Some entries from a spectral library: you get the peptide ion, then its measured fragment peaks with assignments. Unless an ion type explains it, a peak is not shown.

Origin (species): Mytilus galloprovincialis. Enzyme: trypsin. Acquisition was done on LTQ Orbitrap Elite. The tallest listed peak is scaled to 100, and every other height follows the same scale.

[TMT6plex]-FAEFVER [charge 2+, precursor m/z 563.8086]
[102.055, 8%] imm. E|[120.081, 34%] imm. F|[158.092, 13%] y1-NH3|[175.118, 72%] y1|[230.170, 58%] intact tag|
[287.135, 11%] y2-NH3|[348.154, 14%] internal-AEF|[349.243, 9%] a1|[376.186, 5%] internal-EFV|[377.237, 14%] b1|
[403.228, 5%] y3|[448.275, 20%] b2|[549.322, 9%] a3|[550.297, 21%] y4|[577.318, 100%] b3|
[679.339, 7%] y5|[696.391, 17%] a4|[724.385, 77%] b4|[750.375, 33%] y6|[795.460, 7%] a5|
[823.453, 20%] b5
How sure: very strong, 99%

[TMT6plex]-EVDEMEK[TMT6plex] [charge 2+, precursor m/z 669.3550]
[102.055, 10%] imm. E|[230.171, 100%] intact tag|[331.219, 25%] a1|[359.213, 42%] b1|[376.276, 59%] y1|
[458.284, 18%] b2|[573.305, 33%] b3|[674.353, 27%] a4|[702.347, 42%] b4|[765.400, 27%] y4|
[833.387, 37%] b5|[880.425, 20%] y5|[962.434, 24%] b6|[979.494, 19%] y6
How sure: very strong, 99%

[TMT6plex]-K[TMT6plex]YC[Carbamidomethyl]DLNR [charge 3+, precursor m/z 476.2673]
[112.087, 13%] imm. R-NH3|[133.043, 5%] imm. C(cam)|[136.076, 11%] imm. Y|[158.093, 10%] y1-NH3|[175.119, 66%] y1|
[230.170, 100%] intact tag|[272.136, 15%] y2-NH3|[289.162, 13%] y2|[402.246, 64%] y3|[517.275, 6%] y4|
[677.303, 13%] y5|[840.367, 41%] y6|[1025.547, 40%] b4
How sure: very strong, 99%

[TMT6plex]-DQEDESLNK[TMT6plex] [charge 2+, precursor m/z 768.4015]
[230.170, 100%] intact tag|[345.197, 50%] b1|[376.275, 28%] y1|[490.318, 38%] y2|[602.296, 29%] b3|
[603.402, 28%] y3|[690.430, 22%] y4|[717.323, 51%] b4|[819.476, 18%] y5|[846.359, 23%] b5|
[915.383, 20%] b6-H2O|[933.395, 49%] b6|[1046.486, 15%] b7|[1191.599, 18%] y8
How sure: very strong, 99%

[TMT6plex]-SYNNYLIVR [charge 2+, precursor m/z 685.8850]
[136.076, 33%] imm. Y|[158.092, 5%] y1-NH3|[175.119, 31%] y1|[230.170, 100%] intact tag|[257.161, 6%] y2-NH3|
[274.187, 4%] y2|[289.207, 5%] a1|[317.203, 8%] b1|[392.154, 6%] internal-YNN|[480.266, 8%] b2|
[594.309, 15%] b3|[680.357, 9%] a4|[708.351, 54%] b4|[777.456, 4%] y6|[843.420, 16%] a5|
[871.415, 43%] b5|[891.502, 5%] y7|[984.498, 26%] b6|[1054.568, 9%] y8|[1097.581, 7%] b7|
[1370.765, 11%] parent
How sure: very strong, 99%